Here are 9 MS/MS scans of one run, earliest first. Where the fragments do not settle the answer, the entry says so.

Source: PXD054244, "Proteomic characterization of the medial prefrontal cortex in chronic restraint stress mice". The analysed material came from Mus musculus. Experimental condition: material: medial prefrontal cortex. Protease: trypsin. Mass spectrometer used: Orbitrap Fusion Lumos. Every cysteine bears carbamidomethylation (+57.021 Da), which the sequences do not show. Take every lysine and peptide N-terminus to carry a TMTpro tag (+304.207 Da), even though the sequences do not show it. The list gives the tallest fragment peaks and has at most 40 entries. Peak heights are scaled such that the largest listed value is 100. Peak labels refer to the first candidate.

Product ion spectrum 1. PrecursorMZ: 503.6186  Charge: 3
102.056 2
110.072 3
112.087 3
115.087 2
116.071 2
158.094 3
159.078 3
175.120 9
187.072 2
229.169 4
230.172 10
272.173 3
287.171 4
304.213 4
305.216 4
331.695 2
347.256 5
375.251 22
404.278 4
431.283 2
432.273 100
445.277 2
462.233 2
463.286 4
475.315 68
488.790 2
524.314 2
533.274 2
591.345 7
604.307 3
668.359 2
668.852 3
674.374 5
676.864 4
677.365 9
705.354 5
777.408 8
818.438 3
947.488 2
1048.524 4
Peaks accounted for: 175.12 = y1; 462.23 = y4; 533.27 = y5; 604.31 = y6; 705.35 = y7; 818.44 = y8; 947.49 = y9; 1048.52 = y10; 488.79 = b6^2; 524.31 = b7^2; 158.09 = y1-NH3; 674.37 = b3-NH3; 102.06 = immonium E; 112.09 = immonium R-NH3; 305.22 = intact tag
Putative peptide: RTELTAATGER - 90%
Elemental formula: C56[13C]7H110N18[15N]2O22 | Cleavages seen: 8 of 10

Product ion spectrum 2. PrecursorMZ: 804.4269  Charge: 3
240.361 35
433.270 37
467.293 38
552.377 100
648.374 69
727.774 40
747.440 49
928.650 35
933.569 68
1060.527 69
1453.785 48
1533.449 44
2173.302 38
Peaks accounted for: 552.38 = y2; 933.57 = y6; 467.29 = y6^2; 433.27 = b1; 648.37 = b3; 747.44 = b4
Putative peptide: QNTVGCGAEGAEPQGVTK - 90%
Elemental formula: C88[13C]14H169N25[15N]4O35S | Cleavages seen: 5 of 17

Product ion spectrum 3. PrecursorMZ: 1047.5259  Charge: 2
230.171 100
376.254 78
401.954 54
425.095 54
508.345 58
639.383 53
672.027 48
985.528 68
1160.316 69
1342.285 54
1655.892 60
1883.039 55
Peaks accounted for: 508.35 = y2; 639.38 = y3; 985.53 = y6; 376.25 = b1
Putative peptide: AATSETEDQSMMGK - 90%
Elemental formula: C73[13C]14H146N18[15N]4O32S2 | Cleavages seen: 4 of 13

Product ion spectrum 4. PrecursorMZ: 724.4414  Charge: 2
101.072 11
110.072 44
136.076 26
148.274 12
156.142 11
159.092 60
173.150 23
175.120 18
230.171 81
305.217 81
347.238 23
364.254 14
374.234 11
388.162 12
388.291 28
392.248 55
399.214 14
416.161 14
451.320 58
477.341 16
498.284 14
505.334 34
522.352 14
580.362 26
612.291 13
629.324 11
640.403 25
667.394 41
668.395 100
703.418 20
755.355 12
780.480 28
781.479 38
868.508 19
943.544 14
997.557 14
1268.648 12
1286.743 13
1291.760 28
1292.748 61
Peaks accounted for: 451.32 = y1; 580.36 = y2; 667.39 = y3; 780.48 = y4; 943.54 = y5; 392.25 = b1; 505.33 = b2; 668.40 = b3; 781.48 = b4; 868.51 = b5; 997.56 = b6; 364.25 = a1; 477.34 = a2; 640.40 = a3; 136.08 = immonium Y; 305.22 = intact tag
Putative peptide: SLYLSEK - 99%
Elemental formula: C54[13C]14H112N10[15N]4O19 | Cleavages seen: 6 of 6

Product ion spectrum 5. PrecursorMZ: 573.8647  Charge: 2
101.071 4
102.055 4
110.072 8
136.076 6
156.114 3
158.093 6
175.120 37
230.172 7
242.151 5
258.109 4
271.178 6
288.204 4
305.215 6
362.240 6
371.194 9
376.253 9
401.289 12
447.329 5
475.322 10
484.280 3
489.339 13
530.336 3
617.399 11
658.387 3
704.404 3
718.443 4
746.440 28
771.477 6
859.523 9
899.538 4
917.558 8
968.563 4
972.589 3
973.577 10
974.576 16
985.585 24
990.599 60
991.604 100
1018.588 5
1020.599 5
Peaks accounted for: 175.12 = y1; 288.20 = y2; 401.29 = y3; 530.34 = y4; 658.39 = y5; 771.48 = y6; 376.25 = b1; 489.34 = b2; 617.40 = b3; 746.44 = b4; 859.52 = b5; 158.09 = y1-NH3; 271.18 = y2-NH3; 718.44 = a4; 371.19 = int(LQE); 484.28 = int(LQEL); 101.07 = immonium Q; 102.06 = immonium E; 305.22 = intact tag
Putative peptide: ALQELLR - 65%; or ALQEIIR - 30%
The sequence fits with Ile and with Leu.

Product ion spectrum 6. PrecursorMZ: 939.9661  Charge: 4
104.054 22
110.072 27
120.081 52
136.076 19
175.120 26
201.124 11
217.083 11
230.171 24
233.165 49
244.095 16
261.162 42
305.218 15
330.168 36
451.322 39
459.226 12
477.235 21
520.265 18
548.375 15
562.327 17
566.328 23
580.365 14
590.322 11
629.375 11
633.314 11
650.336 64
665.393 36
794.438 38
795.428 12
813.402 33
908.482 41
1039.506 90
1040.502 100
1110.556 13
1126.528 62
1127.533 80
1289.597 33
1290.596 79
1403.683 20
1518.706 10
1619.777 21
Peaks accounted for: 451.32 = y1; 580.37 = y2; 566.33 = b3; 665.39 = b4; 794.44 = b5; 908.48 = b6; 1110.56 = b8; 104.05 = immonium M; 120.08 = immonium F; 305.22 = intact tag
Putative peptide: GFGVENMATAMDEDLEEELDEKDEK - 90%
Elemental formula: C141[13C]21H257N31[15N]6O59S2 | Cleavages seen: 7 of 24

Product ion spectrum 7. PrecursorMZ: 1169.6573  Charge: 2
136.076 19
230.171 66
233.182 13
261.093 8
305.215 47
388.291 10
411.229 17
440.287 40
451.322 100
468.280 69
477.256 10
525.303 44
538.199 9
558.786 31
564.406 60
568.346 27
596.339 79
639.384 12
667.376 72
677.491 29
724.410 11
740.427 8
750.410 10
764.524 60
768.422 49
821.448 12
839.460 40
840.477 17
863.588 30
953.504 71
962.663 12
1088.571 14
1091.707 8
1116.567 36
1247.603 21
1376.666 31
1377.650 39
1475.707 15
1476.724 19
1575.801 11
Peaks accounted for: 451.32 = y1; 564.41 = y2; 677.49 = y3; 764.52 = y4; 863.59 = y5; 962.66 = y6; 1091.71 = y7; 468.28 = b1; 525.30 = b2; 596.34 = b3; 667.38 = b4; 768.42 = b5; 839.46 = b6; 953.50 = b7; 1116.57 = b8; 1247.60 = b9; 1376.67 = b10; 1475.71 = b11; 750.41 = b5-H2O; 821.45 = b6-H2O; 440.29 = a1; 568.35 = a3; 639.38 = a4; 740.43 = a5; 1088.57 = a8; 261.09 = int(ME); 538.20 = int(NYME); 136.08 = immonium Y; 305.22 = intact tag
Putative peptide: YGAATANYMEVVSLLK - 99%
Elemental formula: C94[13C]14H174N20[15N]4O30S | Cleavages seen: 15 of 15

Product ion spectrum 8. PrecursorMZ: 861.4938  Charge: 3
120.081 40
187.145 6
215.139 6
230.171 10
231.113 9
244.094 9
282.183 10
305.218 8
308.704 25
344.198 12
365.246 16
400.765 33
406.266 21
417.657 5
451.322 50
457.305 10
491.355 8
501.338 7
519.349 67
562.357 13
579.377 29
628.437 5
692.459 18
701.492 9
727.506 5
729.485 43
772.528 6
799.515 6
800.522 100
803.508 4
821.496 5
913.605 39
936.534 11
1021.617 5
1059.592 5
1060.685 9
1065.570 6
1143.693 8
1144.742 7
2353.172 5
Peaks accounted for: 451.32 = y1; 579.38 = y2; 692.46 = y3; 821.50 = y4; 936.53 = y5; 1065.57 = y6; 406.27 = b1; 519.35 = b2; 729.49 = b4; 800.52 = b5; 913.61 = b6; 1060.69 = b7; 562.36 = y2-NH3; 803.51 = y4-H2O; 501.34 = b2-H2O; 1143.69 = b8-H2O; 491.36 = a2; 701.49 = a4; 772.53 = a5; 187.15 = int(TI-CO); 215.14 = int(TI); 244.09 = int(NE); 282.18 = int(PLA); 120.08 = immonium F
Putative peptide: TIPLALFTINEEDELQK - 99%
Elemental formula: C105[13C]14H194N22[15N]4O36 | Cleavages seen: 12 of 16

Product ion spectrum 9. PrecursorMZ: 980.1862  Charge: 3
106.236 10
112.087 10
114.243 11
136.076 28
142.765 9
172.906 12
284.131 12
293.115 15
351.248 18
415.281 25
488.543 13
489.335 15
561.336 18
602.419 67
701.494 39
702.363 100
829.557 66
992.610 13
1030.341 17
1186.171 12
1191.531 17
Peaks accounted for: 702.36 = y6; 1191.53 = y11; 489.34 = b2; 602.42 = b3; 701.49 = b4; 829.56 = b5; 992.61 = b6; 293.12 = int(YE); 112.09 = immonium R-NH3; 136.08 = immonium Y
Putative peptide: ALIVQYEVEATILGEMGDPMLGER - 90%
Elemental formula: C123[13C]7H213N29[15N]2O41S2 | Cleavages seen: 7 of 23